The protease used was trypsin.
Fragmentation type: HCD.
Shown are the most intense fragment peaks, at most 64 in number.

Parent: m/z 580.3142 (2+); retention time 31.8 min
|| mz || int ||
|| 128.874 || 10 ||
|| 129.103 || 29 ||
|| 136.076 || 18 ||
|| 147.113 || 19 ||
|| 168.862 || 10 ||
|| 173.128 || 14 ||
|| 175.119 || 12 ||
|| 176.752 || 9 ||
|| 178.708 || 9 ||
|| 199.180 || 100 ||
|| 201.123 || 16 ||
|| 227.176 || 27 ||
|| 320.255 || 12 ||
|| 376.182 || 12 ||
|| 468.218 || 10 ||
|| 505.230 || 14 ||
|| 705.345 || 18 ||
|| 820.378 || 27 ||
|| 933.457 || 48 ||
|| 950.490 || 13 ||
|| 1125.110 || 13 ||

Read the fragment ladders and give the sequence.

With a charge of 2+, the precursor at m/z 580.3142 amounts to 1158.614 Da as a neutral molecule.

y ions: C-terminus first, starting mass water plus a proton (19.018):
y1 147.113: +128.095 = K
y3 376.182: +229.069 = a gap consistent with D + N
y4 505.230: +129.048 = E
y6 705.345: +200.115 = a gap consistent with L/I + S, or T + V
y7 820.378: +115.033 = D
y8 933.457: +113.079 = L/I
Mass difference, last y ion to MH+: 226.16 = maybe L/I + L/I

Combined: [226.16]LD[200.115]E[229.069]K. These steps give only the mass of each gap. I and L are not distinguished.

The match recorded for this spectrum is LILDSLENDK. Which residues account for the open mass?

226.16: LI, 226.168 by calculation
200.115: SL, 200.116 by calculation
229.069: ND, 229.070 by calculation
The peptide's calculated mass is 1158.613 Da.

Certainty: firm
Fragment matches:
  129.10 y1-H2O
  147.11 y1
  173.13 SL-CO internal
  199.18 a2
  201.12 SL internal
  227.18 b2
  376.18 y3
  505.23 y4
  705.35 y6
  820.38 y7
  933.46 y8